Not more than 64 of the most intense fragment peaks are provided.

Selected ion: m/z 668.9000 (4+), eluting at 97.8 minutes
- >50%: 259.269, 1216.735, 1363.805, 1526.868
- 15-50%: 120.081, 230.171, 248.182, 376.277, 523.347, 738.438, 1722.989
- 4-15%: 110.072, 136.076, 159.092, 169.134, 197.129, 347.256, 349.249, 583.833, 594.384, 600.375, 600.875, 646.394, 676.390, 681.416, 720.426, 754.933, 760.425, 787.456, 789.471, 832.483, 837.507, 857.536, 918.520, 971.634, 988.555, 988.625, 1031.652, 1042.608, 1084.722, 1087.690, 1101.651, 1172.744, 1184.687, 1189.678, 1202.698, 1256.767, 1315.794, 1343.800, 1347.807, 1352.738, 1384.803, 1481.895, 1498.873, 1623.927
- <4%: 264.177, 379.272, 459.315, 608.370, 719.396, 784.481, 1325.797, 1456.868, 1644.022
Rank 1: not identified
Precursor neutral mass: 2671.571 Da

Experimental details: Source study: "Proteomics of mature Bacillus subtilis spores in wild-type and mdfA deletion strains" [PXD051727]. The sample is from Bacillus subtilis PY79. Digestion protease: trypsin. MS used: Orbitrap Fusion.